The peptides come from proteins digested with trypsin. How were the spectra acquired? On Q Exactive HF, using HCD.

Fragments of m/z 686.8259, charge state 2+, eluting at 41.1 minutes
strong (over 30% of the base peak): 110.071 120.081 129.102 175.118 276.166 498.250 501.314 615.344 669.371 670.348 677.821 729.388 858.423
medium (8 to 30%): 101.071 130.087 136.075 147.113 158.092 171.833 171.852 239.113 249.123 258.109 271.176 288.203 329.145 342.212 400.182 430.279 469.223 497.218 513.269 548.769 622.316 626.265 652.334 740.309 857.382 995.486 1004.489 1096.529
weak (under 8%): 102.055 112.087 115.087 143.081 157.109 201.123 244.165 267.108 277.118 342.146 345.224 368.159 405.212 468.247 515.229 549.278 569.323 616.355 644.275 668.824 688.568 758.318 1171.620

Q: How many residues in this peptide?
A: Residues: 11.

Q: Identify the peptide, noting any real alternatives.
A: EFTHENPLETR
ID confidence: very high
Other possibilities: none close

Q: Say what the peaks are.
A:
ion	m/z
y1	175.118
y7	858.423
immonium H	110.071
y6	729.388
y8^2	498.250
y5	615.344
immonium F	120.081
parent-18^2	677.821
y2	276.166
a2	249.123
y8	995.486
y9^2	548.769
y1-17	158.092
y9	1096.529
int. TH	239.113
b5-18	626.265
b4-18	497.218
b6-18	740.309
y10^2	622.316
b4	515.229
b5	644.275
a1	102.055
b2	277.118
b6	758.318
int. HE	267.108
immonium R-17	112.087
y1-18	157.109
int. THE	368.159
y3	405.212

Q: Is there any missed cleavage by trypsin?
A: No site was missed.

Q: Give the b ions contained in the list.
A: b2, b4, b5 and b6.

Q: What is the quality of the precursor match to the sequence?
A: Using the theoretical m/z of 686.8282, one obtains an error of -3.4 ppm.